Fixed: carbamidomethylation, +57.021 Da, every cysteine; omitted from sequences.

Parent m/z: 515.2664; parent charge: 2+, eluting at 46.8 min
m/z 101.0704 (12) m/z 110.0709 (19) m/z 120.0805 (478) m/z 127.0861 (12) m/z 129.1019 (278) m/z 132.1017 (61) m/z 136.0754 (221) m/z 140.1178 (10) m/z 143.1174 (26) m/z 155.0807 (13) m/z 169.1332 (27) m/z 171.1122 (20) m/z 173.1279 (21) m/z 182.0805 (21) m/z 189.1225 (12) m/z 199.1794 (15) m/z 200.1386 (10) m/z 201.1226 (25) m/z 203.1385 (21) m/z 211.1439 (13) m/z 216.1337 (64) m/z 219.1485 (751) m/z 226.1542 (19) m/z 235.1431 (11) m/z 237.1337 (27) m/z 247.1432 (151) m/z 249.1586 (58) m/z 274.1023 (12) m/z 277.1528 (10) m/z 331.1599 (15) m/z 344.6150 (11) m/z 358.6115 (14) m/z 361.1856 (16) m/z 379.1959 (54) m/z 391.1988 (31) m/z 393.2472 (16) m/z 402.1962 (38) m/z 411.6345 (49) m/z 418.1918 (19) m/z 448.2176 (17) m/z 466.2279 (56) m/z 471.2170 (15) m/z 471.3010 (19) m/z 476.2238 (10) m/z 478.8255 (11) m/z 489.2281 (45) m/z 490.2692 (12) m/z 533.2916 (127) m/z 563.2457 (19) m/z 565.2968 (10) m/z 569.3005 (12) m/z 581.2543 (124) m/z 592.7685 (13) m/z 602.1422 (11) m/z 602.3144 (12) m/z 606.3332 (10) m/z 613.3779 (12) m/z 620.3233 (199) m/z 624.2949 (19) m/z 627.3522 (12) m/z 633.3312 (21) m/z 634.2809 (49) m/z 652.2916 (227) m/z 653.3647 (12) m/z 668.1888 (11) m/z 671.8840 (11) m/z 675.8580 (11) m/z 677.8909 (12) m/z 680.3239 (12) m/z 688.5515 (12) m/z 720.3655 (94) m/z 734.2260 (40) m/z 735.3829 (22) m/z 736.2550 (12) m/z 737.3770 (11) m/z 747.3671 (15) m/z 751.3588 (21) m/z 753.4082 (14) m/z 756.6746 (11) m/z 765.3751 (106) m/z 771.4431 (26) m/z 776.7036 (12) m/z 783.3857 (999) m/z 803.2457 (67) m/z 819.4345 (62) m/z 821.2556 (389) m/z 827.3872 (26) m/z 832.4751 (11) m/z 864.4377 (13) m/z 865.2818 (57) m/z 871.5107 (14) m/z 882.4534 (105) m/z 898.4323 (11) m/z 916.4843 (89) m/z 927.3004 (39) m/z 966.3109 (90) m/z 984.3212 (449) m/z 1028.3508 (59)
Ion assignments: y1 = 132.1017, y2 = 203.1385, y5 = 533.2916, y6 = 620.3233, y7 = 783.3857, y8 = 882.4534, b2 = 247.1432, b7 = 827.3872, b8 = 898.4323, y6-H2O = 602.3144, y7-H2O = 765.3751, y8-H2O = 864.4377, a2 = 219.1485, int(SK) = 216.1337, int(SDA) = 274.1023, int(KSD) = 331.1599, int(YSK-H2O) = 361.1856, int(YSK) = 379.1959, int(KSDA) = 402.1962, int(SKSD) = 418.1918, int(YSKS) = 466.2279, imm. F = 120.0805, imm. Y = 136.0754
Candidate sequences:
* FVYSKSDAL - 99%
Molecular formula: C48H72N10O15; Calculated mass: 1028.5179 Da; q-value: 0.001

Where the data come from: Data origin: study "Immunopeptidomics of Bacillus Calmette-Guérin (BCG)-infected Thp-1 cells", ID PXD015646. PMA-differentiated THP-1 cells infected with BCG-GFP; lysis, immunoprecipitation with W6/32 (HLA class I), acid elution, RP-HPLC cleanup into two pooled fractions (odd/even); nanoLC-MS/MS on Orbitrap Fusion Lumos, HCD, searched with no enzyme specificity. These peptides were analyzed without prior protease digestion. The instrument in this experiment was Orbitrap Fusion Lumos.